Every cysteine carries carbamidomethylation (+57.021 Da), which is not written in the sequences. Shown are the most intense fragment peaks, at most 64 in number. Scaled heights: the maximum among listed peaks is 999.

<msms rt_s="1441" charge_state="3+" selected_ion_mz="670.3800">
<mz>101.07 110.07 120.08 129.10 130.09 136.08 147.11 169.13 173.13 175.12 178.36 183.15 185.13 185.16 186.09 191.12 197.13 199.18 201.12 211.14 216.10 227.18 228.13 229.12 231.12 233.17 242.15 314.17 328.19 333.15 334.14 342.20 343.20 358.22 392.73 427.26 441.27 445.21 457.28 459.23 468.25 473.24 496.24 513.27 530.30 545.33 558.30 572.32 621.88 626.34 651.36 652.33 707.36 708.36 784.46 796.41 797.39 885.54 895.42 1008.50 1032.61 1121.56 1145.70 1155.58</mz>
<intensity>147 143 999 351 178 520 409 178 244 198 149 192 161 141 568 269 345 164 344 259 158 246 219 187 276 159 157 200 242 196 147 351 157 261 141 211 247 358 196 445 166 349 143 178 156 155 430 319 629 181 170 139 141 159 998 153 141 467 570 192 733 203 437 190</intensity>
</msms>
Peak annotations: 784.46: y8, 147.11: y1, 129.10: y1-H2O, 513.27: b5, 130.09: y1-NH3, 242.15: b2, 796.41: b8-H2O, 101.07: a1, 496.24: b5-NH3, 392.73: y8++
Call: QLDGVLSTVQALPAIADAVK 0.90
Modified residues: none; Elemental formula: C89H153N23O29; Calculated mass: 2008.1205 Da; Error: -1.1 ppm; Share of listed intensity explained: 16%; Backbone bonds with an ion: 4 of 19; Protein's organism: Vibrio cholerae; Measured neutral mass: 2008.118 Da; Order taken from the database: Q1-L2, D3-V5, L6-L12, P13-V19

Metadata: Organism(s): Vibrio cholerae O1 biovar El Tor str. N16961. The sample: strain: N16961; material: membrane fraction; fraction: gel band 10. Proteolysis: trypsin. Mass spectrometer: Orbitrap Fusion Lumos.